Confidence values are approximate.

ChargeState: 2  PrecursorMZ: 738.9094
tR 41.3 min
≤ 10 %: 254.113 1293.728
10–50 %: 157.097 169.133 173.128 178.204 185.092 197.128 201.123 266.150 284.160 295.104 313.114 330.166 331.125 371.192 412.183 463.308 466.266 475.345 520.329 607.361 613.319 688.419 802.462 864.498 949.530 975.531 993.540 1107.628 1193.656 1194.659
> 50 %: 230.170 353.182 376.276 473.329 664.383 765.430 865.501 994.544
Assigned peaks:
y1+	376.276
y2+	463.308
y3+	520.329
y4+	607.361
y5+	664.383
y6+	765.430
y7+	864.498
y8+	993.540
y10+	1193.656
b2+	185.092
b3+	284.160
b4+	371.192
b6+	613.319
y8-H2O+	975.531
b3-H2O+	266.150
b4-H2O+	353.182
b5-H2O+	466.266
a2+	157.097
int(PV-CO)	169.133
int(SI-CO)	173.128
int(PV)	197.128
int(SI)	201.123
int(SIE)	330.166
tag ion	230.170
Possible identities:
1) SPVSIEVTGSGSK[TMT6plex] [0.99]
Modifications: a TMT 6/10/11-plex tag on K13; Calculated monoisotopic mass: 1475.8034 Da; Matched intensity: 65%; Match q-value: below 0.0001; Organism: Mus musculus; Neutral mass: 1475.804 Da; Stretches of unproven order: S1-P2

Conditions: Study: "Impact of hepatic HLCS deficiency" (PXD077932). The sample is from Mus musculus. Protease for the digest: trypsin. For these measurements the instrument was Orbitrap Fusion Lumos and fragmentation was done by HCD.